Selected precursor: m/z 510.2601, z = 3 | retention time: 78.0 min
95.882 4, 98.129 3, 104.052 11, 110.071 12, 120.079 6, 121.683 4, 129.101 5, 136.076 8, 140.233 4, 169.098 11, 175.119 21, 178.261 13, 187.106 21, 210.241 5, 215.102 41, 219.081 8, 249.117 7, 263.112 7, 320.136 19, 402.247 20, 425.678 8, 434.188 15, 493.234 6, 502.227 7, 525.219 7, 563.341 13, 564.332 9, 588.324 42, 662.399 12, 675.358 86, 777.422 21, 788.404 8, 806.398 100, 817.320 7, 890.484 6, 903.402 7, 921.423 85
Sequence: HYSHNLDVFQLR (0.99)
Theoretical neutral mass: 1527.7583 Da
Bond coverage: 6 of 11
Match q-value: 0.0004
Residues the ladder does not order: H1-H4, F9-L11
Assignments: {"y1": 175.12, "y6": 777.42, "b5²⁺": 320.14, "b7²⁺": 434.19, "y4": 563.34, "y5": 662.40, "imm H": 110.07, "imm Y": 136.08, "b7-NH3²⁺": 425.68, "b4": 525.22, "b4²⁺": 263.11, "imm F": 120.08}
Looks chimeric with: VDMSWQVR (2+, m/z 510.75): b2 215.10, y3 402.25, y4 588.32, y5 675.36, y6 806.40, y7 921.42

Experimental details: Conditions of this sample: organism: Saccharomyces cerevisiae. Protease used: trypsin. Frag. method: HCD.